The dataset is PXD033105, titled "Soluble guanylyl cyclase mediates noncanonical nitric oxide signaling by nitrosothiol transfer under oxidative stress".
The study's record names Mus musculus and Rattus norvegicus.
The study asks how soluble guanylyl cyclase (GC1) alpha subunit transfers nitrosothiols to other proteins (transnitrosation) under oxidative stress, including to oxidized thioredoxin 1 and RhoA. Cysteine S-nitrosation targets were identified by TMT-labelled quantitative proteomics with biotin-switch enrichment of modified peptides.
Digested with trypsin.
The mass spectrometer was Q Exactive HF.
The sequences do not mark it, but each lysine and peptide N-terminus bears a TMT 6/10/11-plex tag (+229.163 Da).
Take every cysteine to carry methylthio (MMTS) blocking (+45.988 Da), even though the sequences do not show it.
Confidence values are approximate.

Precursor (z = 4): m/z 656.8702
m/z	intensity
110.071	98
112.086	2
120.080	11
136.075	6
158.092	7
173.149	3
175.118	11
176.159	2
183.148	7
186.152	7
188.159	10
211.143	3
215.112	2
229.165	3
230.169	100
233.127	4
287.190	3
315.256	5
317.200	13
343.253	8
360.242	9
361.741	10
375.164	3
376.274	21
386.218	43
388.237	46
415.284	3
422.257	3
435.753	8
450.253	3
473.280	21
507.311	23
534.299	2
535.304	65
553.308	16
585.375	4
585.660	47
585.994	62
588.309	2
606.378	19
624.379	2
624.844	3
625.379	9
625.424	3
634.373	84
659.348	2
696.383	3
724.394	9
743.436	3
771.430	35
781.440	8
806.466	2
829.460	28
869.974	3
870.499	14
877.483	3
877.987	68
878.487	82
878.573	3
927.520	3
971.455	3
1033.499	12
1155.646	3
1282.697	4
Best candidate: SAFVHVPPLGKPYNADQLGR 0.99
Modified residues: only the fixed ones
Formula: C115[13C]8H192N30[15N]2O31
Precursor error: -4.7 ppm
Share of listed intensity explained: 88%
Cleavages seen: 13 of 19
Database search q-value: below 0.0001
Observed mass: 2623.452 Da
Order not shown by the fragments: P8-L9, G10-K11, P12-N14, Q17-G19
Identified fragments:
110.07  imm(H)
112.09  imm(R-NH3)
120.08  imm(F)
136.08  imm(Y)
158.09  y1-NH3
175.12  y1
183.15  internal PL-CO
211.14  internal PL
215.11  y2-NH3
230.17  whole tag
317.20  b1
360.24  a2
375.16  internal PYN
386.22  b5^2
388.24  b2
415.28  internal GK
435.75  b6^2
473.28  y4
507.31  a3
535.30  b3
553.31  y13^3
585.66  y14^3
585.99  y14^3 13C
588.31  y5
606.38  a4
625.42  internal PLGK
634.37  b4
659.35  y6
724.39  y11^2
743.44  a5
771.43  b5
829.46  y13^2
870.50  b6
877.99  y14^2
878.49  y14^2 13C
927.52  y15^2
1033.50  y9